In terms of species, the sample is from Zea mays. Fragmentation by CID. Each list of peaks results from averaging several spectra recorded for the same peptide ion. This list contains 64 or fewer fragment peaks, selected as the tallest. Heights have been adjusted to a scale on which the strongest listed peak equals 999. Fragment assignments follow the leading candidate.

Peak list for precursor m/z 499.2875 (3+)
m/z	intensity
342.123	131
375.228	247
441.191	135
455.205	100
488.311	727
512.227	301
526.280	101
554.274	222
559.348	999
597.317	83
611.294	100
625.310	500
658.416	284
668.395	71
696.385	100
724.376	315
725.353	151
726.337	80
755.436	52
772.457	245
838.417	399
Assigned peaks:
559.348: y5
488.311: y4
625.310: b6
838.417: b8
724.376: b7
512.227: internal PEDVA
658.416: y6
375.228: y3
772.457: y7
554.274: b5
441.191: internal PEDV
342.123: internal PED
526.280: a5
696.385: a7
455.205: b4
611.294: internal PEDVAV
597.317: a6
755.436: y7-17
Candidates: {"IPEDVAVNVALSLR": "99%"}
Calculated mass: 1494.8406 Da
Share of listed intensity explained: 94%
Cleavages seen: 8 of 13
Residues the ladder does not order: I1-D4, S12-R14